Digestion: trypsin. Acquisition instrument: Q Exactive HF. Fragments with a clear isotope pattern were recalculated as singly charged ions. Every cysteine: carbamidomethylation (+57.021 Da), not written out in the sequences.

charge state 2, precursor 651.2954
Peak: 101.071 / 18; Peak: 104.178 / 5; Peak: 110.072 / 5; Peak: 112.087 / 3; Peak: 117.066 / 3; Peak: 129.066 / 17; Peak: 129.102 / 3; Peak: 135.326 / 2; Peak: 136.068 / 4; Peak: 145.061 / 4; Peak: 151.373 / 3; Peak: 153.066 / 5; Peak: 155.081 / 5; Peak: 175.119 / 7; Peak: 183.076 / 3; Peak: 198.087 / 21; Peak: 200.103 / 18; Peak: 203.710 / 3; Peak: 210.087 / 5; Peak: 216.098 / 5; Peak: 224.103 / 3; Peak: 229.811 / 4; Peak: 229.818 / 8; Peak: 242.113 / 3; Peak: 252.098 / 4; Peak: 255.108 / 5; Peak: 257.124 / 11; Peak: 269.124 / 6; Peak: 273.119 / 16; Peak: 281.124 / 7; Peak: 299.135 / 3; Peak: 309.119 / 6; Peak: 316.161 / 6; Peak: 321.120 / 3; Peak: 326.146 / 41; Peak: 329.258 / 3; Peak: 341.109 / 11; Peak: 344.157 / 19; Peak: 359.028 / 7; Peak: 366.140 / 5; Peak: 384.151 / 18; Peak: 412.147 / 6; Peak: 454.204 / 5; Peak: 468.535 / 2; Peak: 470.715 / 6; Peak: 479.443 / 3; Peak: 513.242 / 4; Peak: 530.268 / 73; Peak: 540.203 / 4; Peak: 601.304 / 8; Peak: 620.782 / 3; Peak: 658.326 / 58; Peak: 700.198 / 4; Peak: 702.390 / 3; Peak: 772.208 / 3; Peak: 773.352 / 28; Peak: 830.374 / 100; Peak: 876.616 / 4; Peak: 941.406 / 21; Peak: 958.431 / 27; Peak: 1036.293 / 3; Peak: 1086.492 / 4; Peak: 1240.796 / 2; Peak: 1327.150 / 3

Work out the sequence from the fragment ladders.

Precursor: m/z 651.2954; charge: 2+; neutral mass: 1300.576 Da.

Reading the y ions from the C-terminus, with water plus a proton (19.018) as the start:
y1 175.119: +156.101 = R
y? 530.268: +355.149 = unidentified residues
y? 601.304: +71.036 = A
y? 658.326: +57.022 = G
y? 773.352: +115.026 = maybe D
y? 830.374: +57.022 = G
y? 958.431: +128.057 = Q
y? 1086.492: +128.061 = tentatively Q, or A + G, order unknown
Gap between the last y ion and the whole peptide (MH+): 215.09 = tentatively N + T, or Q + S, order unknown

b series, read from the N-terminus, beginning at a proton (1.007):
b2 145.061: +144.054 = tentatively G + S, order unknown
b3 216.098: +71.037 = A
b4 273.119: +57.021 = G
b5 344.157: +71.038 = A

These singly charged ions give only part of the sequence: [gap 144.054]AGAQG[gap 115.026]GA[gap 355.149]R.

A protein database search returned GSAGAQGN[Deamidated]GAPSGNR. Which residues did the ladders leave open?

Gap 144.054 -> GS (144.053)
Gap 115.026 -> N[Deamidated] (115.027)
Gap 355.149 -> PSGN (355.149)
The whole peptide comes to 1300.576 Da, against 1300.576 measured.

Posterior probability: 0.99
Ions assigned:
* 175.119 = y1
* 530.268 = y5
* 601.304 = y6
* 658.326 = y7
* 773.352 = y8
* 830.374 = y9
* 958.431 = y10
* 1086.492 = y12
* 145.061 = b2
* 216.098 = b3
* 273.119 = b4
* 344.157 = b5
* 513.242 = y5-NH3
* 941.406 = y10-NH3
* 470.715 = y10-H2O(2+)
* 198.087 = b3-H2O
* 255.108 = b4-H2O
* 326.146 = b5-H2O
* 454.204 = b6-H2O
* 117.066 = a2
* 316.161 = a5
* 129.066 = int AG
* 200.103 = int AQ
* 224.103 = int PSG-H2O
* 242.113 = int PSG
* 257.124 = int GAQ
* 101.071 = Q immonium
* 112.087 = R-NH3 immonium